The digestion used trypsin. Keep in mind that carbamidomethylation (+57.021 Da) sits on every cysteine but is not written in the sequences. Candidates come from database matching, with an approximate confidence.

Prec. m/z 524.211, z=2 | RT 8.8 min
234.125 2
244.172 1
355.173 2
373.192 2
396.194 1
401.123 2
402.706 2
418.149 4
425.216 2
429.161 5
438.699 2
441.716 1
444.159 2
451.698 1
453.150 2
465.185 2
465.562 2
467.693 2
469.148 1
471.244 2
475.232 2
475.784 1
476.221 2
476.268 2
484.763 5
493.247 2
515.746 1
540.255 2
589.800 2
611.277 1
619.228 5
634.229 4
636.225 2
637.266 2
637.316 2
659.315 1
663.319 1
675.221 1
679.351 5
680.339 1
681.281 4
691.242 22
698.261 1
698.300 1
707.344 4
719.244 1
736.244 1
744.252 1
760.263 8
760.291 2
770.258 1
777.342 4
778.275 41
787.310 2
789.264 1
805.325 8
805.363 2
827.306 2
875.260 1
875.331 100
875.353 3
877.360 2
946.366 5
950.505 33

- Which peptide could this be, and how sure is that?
  TAPSGSEY[+79.9663]R - 0.99

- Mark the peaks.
  401.123: y2-NH3, 418.149: y2, 429.161: y7-H2O++, 634.229: y4, 691.242: y5, 760.263: y6-H2O, 778.275: y6, 875.331: y7, 946.366: y8

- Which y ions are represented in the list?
  y2, y4, y5, y6, y7 and y8.